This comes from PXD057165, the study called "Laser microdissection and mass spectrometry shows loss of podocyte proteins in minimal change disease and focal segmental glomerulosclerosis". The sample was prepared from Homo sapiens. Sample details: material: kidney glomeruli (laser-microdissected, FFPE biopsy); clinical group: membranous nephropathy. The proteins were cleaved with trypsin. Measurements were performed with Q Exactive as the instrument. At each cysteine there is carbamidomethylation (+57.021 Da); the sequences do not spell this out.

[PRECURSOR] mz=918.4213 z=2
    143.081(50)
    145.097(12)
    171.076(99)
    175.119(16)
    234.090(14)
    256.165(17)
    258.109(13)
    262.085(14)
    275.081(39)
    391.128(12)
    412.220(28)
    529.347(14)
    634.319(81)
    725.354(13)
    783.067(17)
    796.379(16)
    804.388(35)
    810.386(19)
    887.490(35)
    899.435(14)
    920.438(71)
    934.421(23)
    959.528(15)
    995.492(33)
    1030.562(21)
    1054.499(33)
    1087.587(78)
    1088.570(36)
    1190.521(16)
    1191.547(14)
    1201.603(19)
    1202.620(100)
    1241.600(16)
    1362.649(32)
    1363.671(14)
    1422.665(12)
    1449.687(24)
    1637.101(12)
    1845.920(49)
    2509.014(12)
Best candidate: no confident match